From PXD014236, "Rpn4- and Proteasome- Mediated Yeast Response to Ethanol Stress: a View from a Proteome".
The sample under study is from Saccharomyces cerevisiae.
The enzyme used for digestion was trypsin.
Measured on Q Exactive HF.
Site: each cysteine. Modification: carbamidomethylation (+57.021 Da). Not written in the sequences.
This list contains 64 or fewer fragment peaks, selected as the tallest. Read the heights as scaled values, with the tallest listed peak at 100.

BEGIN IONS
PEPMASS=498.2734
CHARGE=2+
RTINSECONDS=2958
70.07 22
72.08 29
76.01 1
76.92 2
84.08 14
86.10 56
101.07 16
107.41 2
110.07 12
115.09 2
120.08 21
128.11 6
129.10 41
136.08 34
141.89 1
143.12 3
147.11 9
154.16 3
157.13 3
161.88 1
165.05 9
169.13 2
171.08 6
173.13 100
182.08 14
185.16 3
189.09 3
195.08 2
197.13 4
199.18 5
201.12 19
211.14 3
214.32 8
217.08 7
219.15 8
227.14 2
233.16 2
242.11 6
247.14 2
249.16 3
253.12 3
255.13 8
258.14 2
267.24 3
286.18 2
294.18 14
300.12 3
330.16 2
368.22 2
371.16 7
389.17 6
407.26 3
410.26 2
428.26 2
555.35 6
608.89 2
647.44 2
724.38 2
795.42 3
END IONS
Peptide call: TVATSELFK 55%
Neutral mass: 994.532 Da
Interpreted peaks: 173.13 = a2, 86.10 = imm. L/I, 129.10 = y1-H2O, 72.08 = imm. V, 120.08 = imm. F, 201.12 = b2, 84.08 = imm. K-NH3, 294.18 = y2, 147.11 = y1, 217.08 = int(SE), 389.17 = int(ATSE), 171.08 = int(TS-H2O), 407.26 = y3, 189.09 = int(TS), 795.42 = y7, 724.38 = y6, 330.16 = int(SEL)